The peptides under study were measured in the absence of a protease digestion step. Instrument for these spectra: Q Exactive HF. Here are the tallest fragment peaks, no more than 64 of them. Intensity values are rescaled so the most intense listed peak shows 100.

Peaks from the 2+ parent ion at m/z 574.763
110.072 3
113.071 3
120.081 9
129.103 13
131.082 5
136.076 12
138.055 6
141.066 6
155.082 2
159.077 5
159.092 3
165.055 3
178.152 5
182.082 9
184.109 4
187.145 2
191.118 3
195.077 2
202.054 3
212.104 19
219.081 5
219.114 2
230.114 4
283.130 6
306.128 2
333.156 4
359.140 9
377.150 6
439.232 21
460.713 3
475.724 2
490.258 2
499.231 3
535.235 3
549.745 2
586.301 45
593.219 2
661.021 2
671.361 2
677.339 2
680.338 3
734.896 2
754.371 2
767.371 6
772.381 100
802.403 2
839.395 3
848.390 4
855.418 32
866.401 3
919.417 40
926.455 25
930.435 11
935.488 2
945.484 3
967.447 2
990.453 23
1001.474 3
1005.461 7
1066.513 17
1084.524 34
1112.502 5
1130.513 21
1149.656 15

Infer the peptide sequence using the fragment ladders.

Precursor: m/z 574.763; charge: 2+; neutral mass: 1147.511 Da.

y ions read from the C-terminal end; the starting point is water plus a proton (19.018):
y1 182.082: +163.064 = Y
y2 283.130: +101.048 = T
y3 439.232: +156.102 = R
y4 586.301: +147.069 = F
y5 772.381: +186.080 = W
y6 919.417: +147.036 = M(+15.99)
y7 990.453: +71.036 = A
From the final y ion to the whole peptide (MH+): 158.07 = a gap that could be A + S, or G + T

The b series goes from the N-terminus, and its starting value is a proton (1.007):
b2 159.077: +158.070 = a gap that could be A + S, or G + T
b3 230.114: +71.037 = A
b4 377.150: +147.036 = M(+15.99)
b? 866.401: +489.251 = an unassigned stretch
b? 967.447: +101.046 = T
Step from the final b ion to the whole peptide (MH+ - H2O): 163.06 = Y

Together the steps give (158.070 Da)AM(ox)WFRTY, with each open stretch written as its mass.

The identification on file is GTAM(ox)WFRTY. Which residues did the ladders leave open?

158.070 Da is GT, whose residues add up to 158.069.
The peptide's calculated mass is 1147.512 Da.

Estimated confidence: 99%
Peak assignments: immonium F (120.081), a2 (131.082), immonium Y (136.076), b2-H2O (141.066), b2 (159.077), immonium W (159.092), y1 (182.082), b3-H2O (212.104), int AM(ox) (219.081), b3 (230.114), y2 (283.130), b4-H2O (359.140), b4 (377.150), y3 (439.232), int WFR (490.258), b5-CH4SO (499.231), y4 (586.301), y5-H2O (754.371), y5 (772.381), b7-CH4SO (802.403), b7-H2O (848.390), y6-CH4SO (855.418), b7 (866.401), y6 (919.417), y7-CH4SO (926.455), b8 (967.447), y7 (990.453)